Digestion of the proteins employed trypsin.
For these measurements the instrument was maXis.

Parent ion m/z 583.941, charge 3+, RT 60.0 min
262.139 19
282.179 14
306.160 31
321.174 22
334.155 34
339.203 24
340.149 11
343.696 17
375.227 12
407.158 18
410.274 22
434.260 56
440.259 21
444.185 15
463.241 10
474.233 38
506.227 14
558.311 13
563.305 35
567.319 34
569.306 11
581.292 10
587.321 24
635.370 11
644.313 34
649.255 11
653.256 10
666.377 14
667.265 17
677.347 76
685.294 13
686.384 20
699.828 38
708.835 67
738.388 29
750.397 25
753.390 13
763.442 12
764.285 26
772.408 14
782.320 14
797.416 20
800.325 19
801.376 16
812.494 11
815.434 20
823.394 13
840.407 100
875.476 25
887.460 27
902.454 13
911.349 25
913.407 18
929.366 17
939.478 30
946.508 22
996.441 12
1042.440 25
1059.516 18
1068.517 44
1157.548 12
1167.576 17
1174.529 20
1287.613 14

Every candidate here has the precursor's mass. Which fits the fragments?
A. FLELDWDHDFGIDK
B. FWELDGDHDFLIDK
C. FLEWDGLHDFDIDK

B. A count of matched b and y ions gives 2 for A, 11 for B and 4 for C.

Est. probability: 99%
Assigned peaks:
y(2): 262.14
y(3): 375.23
y(5): 635.37
y(6): 750.40
y(7): 887.46
y(9): 1059.52
y(10): 1174.53
y(11): 1287.61
y(11) 2+: 644.31
y(12) 2+: 708.84
b(2): 334.16
y(12)-H2O 2+: 699.83
a(2): 306.16